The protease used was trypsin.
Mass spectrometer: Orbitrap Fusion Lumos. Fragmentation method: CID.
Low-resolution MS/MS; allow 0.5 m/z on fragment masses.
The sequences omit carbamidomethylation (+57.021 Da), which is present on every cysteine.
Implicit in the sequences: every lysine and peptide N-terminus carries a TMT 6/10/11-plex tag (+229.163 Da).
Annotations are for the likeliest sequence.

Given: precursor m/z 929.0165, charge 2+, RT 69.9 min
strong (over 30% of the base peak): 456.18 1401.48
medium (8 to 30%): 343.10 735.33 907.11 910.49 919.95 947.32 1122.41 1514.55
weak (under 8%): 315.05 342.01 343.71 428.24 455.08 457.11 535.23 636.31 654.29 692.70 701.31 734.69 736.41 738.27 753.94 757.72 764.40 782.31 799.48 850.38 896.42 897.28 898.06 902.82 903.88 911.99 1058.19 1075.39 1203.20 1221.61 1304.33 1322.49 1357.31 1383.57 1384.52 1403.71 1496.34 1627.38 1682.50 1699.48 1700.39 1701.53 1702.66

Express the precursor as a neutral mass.
The expression (m/z − 1.00728) × 2 evaluates to 1856.018 Da.

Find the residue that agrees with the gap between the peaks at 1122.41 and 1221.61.
The gap is 99.20, which matches valine (V), residue mass 99.07.

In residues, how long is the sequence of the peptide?
Its length is 15 residues.

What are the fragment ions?
y7+	735.33
y9+ +PD	947.32
y10+ +Q	1075.39
y13+ +PTQ	1401.48
y13++	701.31
y14+ +I	1514.55
y14++	757.72
b1+ +I	343.10
b2+ +I	456.18
b5+ +PTQ	782.31
b6+ +Q	910.49
b8+ +PD	1122.41
b9+ +V	1221.61
y10-NH3+	1058.19
y13-H2O+	1383.57
a2+	428.24
prec-H2O++	919.95
b2+ M+1	457.11
y7+ M+1	736.41

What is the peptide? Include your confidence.
IIPTQQPDVTTTASR
Est. probability: 0.99
Other candidates: none

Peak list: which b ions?
b1, b2, b5, b6, b8 and b9.

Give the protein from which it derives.
Sucrase-isomaltase, intestinal (Sis, F8VQM5), residues 786 to 800.

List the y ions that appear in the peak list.
y7, y9, y10, y13 and y14.

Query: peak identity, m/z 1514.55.
m/z 1514.55 is assigned as y14+, that is, the last 14 residues (IPTQQPDVTTTASR), charge 1+.